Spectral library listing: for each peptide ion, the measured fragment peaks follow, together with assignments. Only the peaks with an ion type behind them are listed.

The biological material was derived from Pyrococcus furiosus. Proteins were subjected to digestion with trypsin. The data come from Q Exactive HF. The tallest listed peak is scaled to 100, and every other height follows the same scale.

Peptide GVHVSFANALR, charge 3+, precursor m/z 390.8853
[
110.072; I=55 [immonium H]
120.081; I=100 [immonium F]
129.102; I=11 [a2]
158.092; I=28 [y1-NH3]
175.119; I=74 [y1]
271.175; I=11 [y2-NH3]
276.146; I=15 [b3-H2O]
288.202; I=23 [y2]
294.156; I=51 [b3]
359.240; I=37 [y3]
393.223; I=11 [b4]
456.255; I=44 [y4-NH3]
473.284; I=75 [y4]
480.256; I=14 [b5]
527.292; I=31 [y5-NH3]
544.316; I=9 [y5]
609.315; I=14 [b6-H2O]
]
Assignment confidence: very high, 99%

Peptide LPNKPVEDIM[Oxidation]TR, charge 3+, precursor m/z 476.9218
[
175.119; I=35 [y1]
212.102; I=48 [y3++]
359.201; I=20 [y3-CH4SO]
423.201; I=18 [y3]
536.290; I=18 [y4]
552.795; I=15 [y9++]
780.346; I=15 [y6]
879.426; I=15 [y7]
912.479; I=100 [y8-CH4SO]
976.472; I=63 [y8]
]
Assignment confidence: very high, 99%

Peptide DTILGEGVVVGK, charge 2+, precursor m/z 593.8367
[
129.102; I=21 [y1-H2O]
130.086; I=9 [y1-NH3]
143.118; I=48 [internal LG-CO]
147.113; I=17 [y1]
171.113; I=33 [internal LG]
186.124; I=11 [y2-H2O]
187.072; I=14 [internal GE]
189.087; I=35 [a2]
204.134; I=50 [y2]
217.082; I=69 [b2]
256.166; I=11 [internal GVV]
286.140; I=16 [internal EGV]
303.203; I=57 [y3]
312.156; I=100 [b3-H2O]
330.166; I=17 [b3]
343.159; I=17 [internal GEGV]
402.270; I=32 [y4]
558.360; I=12 [y6]
744.427; I=51 [y8]
857.502; I=40 [y9]
]
Assignment confidence: very high, 99%